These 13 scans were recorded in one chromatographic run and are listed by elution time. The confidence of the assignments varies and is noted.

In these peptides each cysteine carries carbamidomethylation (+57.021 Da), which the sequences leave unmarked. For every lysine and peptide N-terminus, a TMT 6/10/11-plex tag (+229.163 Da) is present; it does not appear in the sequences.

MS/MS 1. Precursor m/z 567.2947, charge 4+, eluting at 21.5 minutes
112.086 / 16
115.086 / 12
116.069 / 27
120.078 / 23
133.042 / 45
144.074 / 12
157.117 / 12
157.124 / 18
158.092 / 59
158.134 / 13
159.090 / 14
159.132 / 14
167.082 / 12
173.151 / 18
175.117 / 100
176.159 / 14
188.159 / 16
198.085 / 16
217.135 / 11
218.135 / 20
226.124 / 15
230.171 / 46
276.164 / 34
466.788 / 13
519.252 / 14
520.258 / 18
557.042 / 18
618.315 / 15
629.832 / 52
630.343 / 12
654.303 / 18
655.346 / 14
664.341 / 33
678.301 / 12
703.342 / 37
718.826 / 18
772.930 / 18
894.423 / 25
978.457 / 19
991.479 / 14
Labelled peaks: imm. R-NH3 112.086; imm. F 120.078; imm. C(cam) 133.042; y1-NH3 158.092; y1 175.117; y2 276.164; y5 519.252; y6 618.315; b6-NH3^2 629.832; y11^2 654.303; b13^3 664.341; y12^2 718.826; y8 894.423; y9 991.479
Proposed peptide: KNEECRPFEVGGETR [confident]
Elemental formula: C90[13C]8H158N26[15N]2O31S; Calculated monoisotopic mass: 2265.1578 Da; Bond coverage: 8 of 14

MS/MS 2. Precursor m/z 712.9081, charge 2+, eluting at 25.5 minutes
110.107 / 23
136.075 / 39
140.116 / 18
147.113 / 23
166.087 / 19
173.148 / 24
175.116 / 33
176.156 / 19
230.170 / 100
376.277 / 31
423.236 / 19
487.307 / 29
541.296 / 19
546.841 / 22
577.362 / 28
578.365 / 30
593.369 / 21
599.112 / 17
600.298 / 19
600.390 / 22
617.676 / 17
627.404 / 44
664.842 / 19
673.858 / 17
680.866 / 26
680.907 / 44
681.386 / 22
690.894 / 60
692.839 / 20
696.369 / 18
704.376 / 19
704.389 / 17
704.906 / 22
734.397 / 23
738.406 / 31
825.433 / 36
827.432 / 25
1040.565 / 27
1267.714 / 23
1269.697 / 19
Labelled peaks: tag ion 230.170; y1 376.277; b3 487.307; y3 578.365; b4 600.390; parent-NH3^2 704.389; y4 738.406; y5 825.433
Proposed peptide: GVTISCTTK [confident]
Elemental formula: C55[13C]8H111N13[15N]2O19S; Calculated monoisotopic mass: 1423.8110 Da; Bond coverage: 5 of 8

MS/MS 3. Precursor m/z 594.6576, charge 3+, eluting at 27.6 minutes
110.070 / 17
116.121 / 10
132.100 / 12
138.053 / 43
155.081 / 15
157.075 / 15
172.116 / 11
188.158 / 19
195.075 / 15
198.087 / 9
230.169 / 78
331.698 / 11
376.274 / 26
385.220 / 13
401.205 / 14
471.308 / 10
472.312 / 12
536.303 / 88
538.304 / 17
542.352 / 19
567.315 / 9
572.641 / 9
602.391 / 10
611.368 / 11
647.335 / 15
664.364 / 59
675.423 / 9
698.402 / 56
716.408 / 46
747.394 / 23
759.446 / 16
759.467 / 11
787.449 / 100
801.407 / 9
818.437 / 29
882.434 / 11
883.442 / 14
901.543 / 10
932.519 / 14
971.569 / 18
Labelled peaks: tag ion 230.169; y1 376.274; b3 471.308; y2 536.303; b4 542.352; b5-H2O 611.368; y3-NH3 647.335; y3 664.364; b6-H2O 698.402; b6 716.408; y4-CH4SO 747.394; b7 787.449; y5-CH4SO 818.437; y5 882.434; b9 971.569
Proposed peptide: AIGASSAIAM(+15.99)QCK [confident]
Elemental formula: C69[13C]8H134N18[15N]2O23S2; Calculated monoisotopic mass: 1780.9581 Da; Bond coverage: 9 of 12

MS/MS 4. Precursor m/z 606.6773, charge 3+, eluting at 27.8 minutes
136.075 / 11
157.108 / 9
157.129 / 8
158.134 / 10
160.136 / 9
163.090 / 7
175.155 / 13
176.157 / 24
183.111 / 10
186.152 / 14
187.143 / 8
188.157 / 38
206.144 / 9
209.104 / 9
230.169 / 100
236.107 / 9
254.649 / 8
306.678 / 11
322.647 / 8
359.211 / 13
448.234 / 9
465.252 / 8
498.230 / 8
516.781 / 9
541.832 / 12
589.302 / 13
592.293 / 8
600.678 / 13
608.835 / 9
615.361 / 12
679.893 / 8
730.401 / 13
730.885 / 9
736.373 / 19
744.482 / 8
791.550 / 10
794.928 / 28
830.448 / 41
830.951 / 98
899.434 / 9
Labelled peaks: imm. Y 136.075; tag ion 230.169; b1 359.211; y5^2 541.832; b3 589.302; parent-H2O^3 600.678; y6^2 615.361; y7^2 679.893; y8^2 730.401; b4 736.373; b5 899.434
Proposed peptide: ETEFYEGKK [confident]
Elemental formula: C75[13C]12H135N14[15N]3O24; Calculated monoisotopic mass: 1817.0180 Da; Bond coverage: 5 of 8

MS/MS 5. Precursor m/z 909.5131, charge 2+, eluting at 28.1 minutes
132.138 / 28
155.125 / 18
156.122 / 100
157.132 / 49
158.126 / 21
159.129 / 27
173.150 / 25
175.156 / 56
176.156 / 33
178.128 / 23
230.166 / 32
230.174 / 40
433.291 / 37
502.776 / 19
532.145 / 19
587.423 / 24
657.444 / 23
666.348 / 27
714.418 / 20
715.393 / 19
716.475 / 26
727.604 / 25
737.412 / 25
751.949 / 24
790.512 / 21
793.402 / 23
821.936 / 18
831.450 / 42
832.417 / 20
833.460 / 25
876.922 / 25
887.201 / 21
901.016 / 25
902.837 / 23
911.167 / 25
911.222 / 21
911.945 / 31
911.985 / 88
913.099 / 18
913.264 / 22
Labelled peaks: y2 433.291; b1 587.423; b2 716.475; parent-NH3^2 901.016
Proposed peptide: KETEFYEGK [probable]
Elemental formula: C75[13C]12H135N14[15N]3O24; Calculated monoisotopic mass: 1817.0180 Da; Bond coverage: 3 of 8

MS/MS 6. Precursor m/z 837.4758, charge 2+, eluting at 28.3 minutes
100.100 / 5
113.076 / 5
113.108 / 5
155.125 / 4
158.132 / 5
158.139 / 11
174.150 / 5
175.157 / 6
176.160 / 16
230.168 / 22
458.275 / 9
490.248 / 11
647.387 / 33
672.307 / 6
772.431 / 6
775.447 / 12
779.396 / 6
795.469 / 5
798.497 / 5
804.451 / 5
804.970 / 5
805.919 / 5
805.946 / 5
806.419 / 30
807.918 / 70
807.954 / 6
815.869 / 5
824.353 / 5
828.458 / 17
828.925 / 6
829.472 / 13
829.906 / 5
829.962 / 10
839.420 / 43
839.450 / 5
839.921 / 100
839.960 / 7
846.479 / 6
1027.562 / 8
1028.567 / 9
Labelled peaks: tag ion 230.168; b2 458.275; y4 647.387; y5 775.447; b6 828.458; y6 846.479; b8 1027.562; b8 isotope 1028.567
Proposed peptide: LDEAAVAQPSSK [probable]
Elemental formula: C67[13C]8H126N16[15N]2O24; Calculated monoisotopic mass: 1672.9401 Da; Bond coverage: 4 of 11

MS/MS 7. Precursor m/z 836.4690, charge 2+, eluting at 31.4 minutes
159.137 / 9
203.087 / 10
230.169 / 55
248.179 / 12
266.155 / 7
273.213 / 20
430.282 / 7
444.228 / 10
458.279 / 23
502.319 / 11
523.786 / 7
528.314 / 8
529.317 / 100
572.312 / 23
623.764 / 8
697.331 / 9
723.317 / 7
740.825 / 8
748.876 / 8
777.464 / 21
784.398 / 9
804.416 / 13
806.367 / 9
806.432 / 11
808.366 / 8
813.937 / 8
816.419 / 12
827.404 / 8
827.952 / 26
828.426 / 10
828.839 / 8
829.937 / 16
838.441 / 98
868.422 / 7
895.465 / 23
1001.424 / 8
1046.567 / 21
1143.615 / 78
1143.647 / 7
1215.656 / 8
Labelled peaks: tag ion 230.169; a2 430.282; b2 458.279; y8^2 523.786; b3 529.317; y9^2 572.312; y5 777.464; parent-NH3^2 827.952; b7 895.465; y8 1046.567; y9 1143.615
Proposed peptide: DLAPPGDLNSSK [probable]
Elemental formula: C67[13C]8H124N16[15N]2O24; Calculated monoisotopic mass: 1670.9245 Da; Bond coverage: 4 of 11

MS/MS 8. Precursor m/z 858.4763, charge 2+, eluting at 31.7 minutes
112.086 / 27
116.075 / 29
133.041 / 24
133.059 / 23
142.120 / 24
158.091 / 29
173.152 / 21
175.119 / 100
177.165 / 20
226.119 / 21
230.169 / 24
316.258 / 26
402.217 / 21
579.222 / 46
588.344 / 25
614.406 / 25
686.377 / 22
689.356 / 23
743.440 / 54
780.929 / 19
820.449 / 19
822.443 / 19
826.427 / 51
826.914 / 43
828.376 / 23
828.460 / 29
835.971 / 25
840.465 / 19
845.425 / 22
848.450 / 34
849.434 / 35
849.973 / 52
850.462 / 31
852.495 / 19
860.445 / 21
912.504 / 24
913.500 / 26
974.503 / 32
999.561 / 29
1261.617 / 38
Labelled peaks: imm. R-NH3 112.086; y1-NH3 158.091; y1 175.119; tag ion 230.169; y5 588.344; b4 614.406; b5 743.440; parent-NH3^2 849.973; b7 999.561
Proposed peptide: LLGTEQQEQLATR [possible]; alternatively LIGTEQQEQLATR [possible]

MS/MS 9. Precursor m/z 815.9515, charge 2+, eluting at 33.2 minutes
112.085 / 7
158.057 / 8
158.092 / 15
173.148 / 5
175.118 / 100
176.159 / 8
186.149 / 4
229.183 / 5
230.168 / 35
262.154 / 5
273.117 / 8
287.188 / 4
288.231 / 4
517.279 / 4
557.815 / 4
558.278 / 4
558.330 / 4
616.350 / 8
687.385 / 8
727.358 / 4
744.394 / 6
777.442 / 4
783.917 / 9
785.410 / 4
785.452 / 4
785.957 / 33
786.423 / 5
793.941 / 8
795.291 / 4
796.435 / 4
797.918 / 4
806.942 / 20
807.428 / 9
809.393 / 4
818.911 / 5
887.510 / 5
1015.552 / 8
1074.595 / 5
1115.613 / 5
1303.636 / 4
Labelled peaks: imm. R-NH3 112.085; y1-NH3 158.092; y1 175.118; tag ion 230.168; y2-NH3 273.117; b1 287.188; b3 517.279; y11^2 557.815; b4 616.350; b5 687.385; y7 744.394; parent-H2O^2 806.942; parent-NH3^2 807.428; b7 887.510; y10 1015.552
Proposed peptide: GETVATVNLAGVDR [probable]
Elemental formula: C66[13C]4H120N19[15N]O24; Calculated monoisotopic mass: 1629.8889 Da; Bond coverage: 6 of 13

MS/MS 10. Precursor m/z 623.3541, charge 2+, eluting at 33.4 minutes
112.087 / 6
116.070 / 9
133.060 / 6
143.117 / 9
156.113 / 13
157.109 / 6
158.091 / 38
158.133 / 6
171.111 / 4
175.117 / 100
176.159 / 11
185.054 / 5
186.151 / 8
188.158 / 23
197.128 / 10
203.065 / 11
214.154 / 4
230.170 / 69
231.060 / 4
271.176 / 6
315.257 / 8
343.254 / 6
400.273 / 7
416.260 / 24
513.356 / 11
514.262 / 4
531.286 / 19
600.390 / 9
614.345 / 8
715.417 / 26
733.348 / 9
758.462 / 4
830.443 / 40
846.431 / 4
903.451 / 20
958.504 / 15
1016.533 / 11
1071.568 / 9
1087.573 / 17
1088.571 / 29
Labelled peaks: imm. R-NH3 112.087; internal GL-CO 143.117; y1-H2O 157.109; y1-NH3 158.091; internal GL 171.111; y1 175.117; internal SD-H2O 185.054; internal SD 203.065; tag ion 230.170; internal DD 231.060; y2-NH3 271.176; a1 315.257; b1 343.254; b2 400.273; y3 416.260; b3 513.356; y4-NH3 514.262; y4 531.286; b4 600.390; parent-H2O^2 614.345; b5 715.417; y6 733.348; b6 830.443; y7 846.431; y8 903.451; b7 958.504; b8 1071.568
Proposed peptide: LGLSDDQLR [confident]
Elemental formula: C50[13C]4H93N14[15N]O18; Calculated monoisotopic mass: 1244.6928 Da; Bond coverage: 8 of 8

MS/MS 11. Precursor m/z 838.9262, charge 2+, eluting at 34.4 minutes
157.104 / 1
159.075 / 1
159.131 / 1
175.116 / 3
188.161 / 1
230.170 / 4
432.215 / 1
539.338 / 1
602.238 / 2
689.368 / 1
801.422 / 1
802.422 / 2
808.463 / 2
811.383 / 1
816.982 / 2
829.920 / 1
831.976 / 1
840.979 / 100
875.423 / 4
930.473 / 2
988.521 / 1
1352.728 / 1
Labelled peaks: y1 175.116; tag ion 230.170; b5 689.368; y7 802.422; parent-H2O^2 829.920; b7 875.423; b8 988.521
Proposed peptide: SDGSLADLCVSPAR [probable]
Elemental formula: C66[13C]4H118N19[15N]O25S; Calculated monoisotopic mass: 1675.8402 Da; Bond coverage: 4 of 13

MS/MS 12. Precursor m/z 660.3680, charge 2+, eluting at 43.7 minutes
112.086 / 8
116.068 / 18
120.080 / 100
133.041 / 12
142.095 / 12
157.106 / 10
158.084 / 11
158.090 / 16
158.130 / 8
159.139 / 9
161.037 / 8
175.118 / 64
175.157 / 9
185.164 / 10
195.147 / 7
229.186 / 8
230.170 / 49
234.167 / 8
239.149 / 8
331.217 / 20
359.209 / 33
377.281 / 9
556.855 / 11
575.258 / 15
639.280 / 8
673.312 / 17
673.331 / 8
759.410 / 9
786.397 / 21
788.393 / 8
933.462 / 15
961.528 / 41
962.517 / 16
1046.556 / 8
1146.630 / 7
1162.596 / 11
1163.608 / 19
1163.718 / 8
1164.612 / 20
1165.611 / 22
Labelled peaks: imm. R-NH3 112.086; imm. F 120.080; imm. C(cam) 133.041; y1-H2O 157.106; y1-NH3 158.090; y1 175.118; tag ion 230.170; a1 331.217; b1 359.209; internal PGCLF 575.258; b4 673.312; b5 786.397; b6 933.462; y8 961.528; b7 1046.556
Proposed peptide: EPGCLFLVR [confident]
Elemental formula: C57[13C]4H99N14[15N]O15S; Calculated monoisotopic mass: 1318.7270 Da; Bond coverage: 6 of 8

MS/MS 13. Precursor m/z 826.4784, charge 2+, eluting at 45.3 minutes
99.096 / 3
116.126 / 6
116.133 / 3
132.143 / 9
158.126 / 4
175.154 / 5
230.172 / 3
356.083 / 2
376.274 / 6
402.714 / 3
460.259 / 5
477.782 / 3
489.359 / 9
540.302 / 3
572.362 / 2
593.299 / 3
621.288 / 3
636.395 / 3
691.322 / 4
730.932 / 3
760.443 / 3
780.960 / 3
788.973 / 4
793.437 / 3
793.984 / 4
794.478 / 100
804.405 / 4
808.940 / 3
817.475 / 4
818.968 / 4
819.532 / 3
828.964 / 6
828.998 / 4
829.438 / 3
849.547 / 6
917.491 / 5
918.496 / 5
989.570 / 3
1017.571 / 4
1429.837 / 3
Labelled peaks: y1 376.274; b2 460.259; y2 489.359; y3 636.395; b4 691.322; parent-CH4SO^2 794.478; b5 804.405; parent-H2O^2 817.475; b6 917.491; b6 isotope 918.496
Proposed peptide: TECALLVM(+15.99)LK [confident]
Elemental formula: C67[13C]8H132N14[15N]2O20S2; Calculated monoisotopic mass: 1650.9454 Da; Bond coverage: 7 of 9

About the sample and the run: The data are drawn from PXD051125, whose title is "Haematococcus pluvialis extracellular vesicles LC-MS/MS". Conditions of this sample: organism: Haematococcus pluvialis; material: extracellular vesicles from culture medium; treatment: high light (350 µmol/m2/s) and sodium acetate (45 mM) stress; extract: exosome protein extraction kit, tryptic peptides; method: TMT labelling, HPLC fractionation, LC-MS/MS. The digestion used trypsin.